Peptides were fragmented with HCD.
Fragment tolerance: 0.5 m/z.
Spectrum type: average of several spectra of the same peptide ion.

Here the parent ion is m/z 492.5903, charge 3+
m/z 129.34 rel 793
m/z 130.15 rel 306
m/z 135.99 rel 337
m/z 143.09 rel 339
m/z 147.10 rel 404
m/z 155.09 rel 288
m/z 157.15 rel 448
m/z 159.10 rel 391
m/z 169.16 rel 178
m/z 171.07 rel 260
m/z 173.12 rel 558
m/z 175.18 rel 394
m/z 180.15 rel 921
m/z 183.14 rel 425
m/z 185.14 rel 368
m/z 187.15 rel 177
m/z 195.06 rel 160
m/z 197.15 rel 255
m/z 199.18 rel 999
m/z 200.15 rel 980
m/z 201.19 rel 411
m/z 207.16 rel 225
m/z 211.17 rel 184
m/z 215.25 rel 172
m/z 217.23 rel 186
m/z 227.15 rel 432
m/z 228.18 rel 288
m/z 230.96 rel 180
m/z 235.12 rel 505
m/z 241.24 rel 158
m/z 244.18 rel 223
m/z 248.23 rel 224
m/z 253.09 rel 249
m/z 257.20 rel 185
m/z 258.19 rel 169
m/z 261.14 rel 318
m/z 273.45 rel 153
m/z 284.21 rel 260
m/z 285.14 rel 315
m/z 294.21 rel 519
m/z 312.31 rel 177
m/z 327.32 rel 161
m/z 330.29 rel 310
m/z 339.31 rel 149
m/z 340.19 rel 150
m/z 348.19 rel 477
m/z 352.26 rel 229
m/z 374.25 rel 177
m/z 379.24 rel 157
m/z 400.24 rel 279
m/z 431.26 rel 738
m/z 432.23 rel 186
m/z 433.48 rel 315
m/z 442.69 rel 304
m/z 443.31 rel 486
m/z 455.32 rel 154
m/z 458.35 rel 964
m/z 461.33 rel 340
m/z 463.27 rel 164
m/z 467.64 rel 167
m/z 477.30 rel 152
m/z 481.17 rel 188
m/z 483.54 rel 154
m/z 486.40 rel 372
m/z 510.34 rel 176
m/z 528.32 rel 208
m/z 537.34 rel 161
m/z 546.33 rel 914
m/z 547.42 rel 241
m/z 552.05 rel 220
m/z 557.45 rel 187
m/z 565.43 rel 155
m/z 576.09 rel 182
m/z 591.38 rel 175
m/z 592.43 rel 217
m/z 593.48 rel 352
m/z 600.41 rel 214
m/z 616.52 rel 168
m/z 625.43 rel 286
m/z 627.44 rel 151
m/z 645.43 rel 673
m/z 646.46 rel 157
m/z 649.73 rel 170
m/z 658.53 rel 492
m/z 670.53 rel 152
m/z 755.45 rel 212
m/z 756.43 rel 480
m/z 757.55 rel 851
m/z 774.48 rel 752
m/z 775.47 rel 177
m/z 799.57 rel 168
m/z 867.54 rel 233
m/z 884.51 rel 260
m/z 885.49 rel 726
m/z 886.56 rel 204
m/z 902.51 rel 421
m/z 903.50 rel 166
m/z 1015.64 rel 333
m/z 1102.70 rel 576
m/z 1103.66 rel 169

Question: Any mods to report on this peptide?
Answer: Yes, the peptide has oxidation on M3.

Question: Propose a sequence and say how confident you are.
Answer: ILM[Oxidation]SLQEVDHFK
Estimated confidence: 99%
Alternatives: none

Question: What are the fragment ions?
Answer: 199.18 = a2, 546.33 = y4, 774.48 = y6, 431.26 = y3, 645.43 = y5, 1102.70 = y9, 294.21 = y2, 227.15 = b2, 902.51 = y7, 147.10 = y1, 461.33 = b4, 1015.64 = y8, 625.43 = y10^2+, 547.42 = y4 13C, 552.05 = y9^2+, 528.32 = y4-18, 432.23 = y3 13C, 775.47 = y6 13C, 374.25 = b3, 1103.66 = y9 13C, 903.50 = y7 13C, 646.46 = y5 13C